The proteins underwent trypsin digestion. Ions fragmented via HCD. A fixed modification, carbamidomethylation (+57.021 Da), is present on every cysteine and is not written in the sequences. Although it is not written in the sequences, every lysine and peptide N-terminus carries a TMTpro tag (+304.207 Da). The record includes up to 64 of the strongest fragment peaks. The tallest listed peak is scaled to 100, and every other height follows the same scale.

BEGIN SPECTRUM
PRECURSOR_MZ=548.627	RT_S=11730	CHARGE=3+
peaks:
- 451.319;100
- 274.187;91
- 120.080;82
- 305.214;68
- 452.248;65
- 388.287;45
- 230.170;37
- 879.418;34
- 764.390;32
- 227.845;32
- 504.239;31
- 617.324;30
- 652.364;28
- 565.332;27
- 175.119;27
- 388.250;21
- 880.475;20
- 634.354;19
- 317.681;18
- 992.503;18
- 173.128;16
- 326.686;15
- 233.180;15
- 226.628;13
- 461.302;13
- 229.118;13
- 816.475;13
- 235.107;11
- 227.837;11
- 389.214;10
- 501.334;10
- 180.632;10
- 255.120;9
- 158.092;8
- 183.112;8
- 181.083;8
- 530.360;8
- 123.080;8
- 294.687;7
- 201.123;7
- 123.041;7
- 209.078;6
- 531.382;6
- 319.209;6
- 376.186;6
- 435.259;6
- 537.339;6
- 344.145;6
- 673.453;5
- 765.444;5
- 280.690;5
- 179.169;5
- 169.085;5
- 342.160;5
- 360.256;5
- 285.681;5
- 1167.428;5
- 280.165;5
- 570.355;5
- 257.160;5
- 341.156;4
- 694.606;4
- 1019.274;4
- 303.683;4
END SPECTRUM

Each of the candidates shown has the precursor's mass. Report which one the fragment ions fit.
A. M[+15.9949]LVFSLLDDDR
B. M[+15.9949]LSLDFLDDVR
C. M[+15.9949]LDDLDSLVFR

Answer: B

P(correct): 0.99
Annotation: 120.080 imm F; 158.092 y_1-NH3; 173.128 internal LS-CO; 175.119 y_1; 183.112 internal LS-H2O; 201.123 internal LS; 229.118 internal LD; 257.160 y_2-NH3; 274.187 y_2; 305.214 cleaved tag; 344.145 internal LDD; 376.186 internal LDF; 389.214 y_3; 452.248 b_1; 501.334 b_2-CH4SO; 504.239 y_4; 537.339 a_2; 565.332 b_2; 617.324 y_5; 634.354 b_3-H2O; 652.364 b_3; 764.390 y_6; 765.444 b_4; 816.475 b_5-CH4SO; 879.418 y_7; 880.475 b_5; 992.503 y_8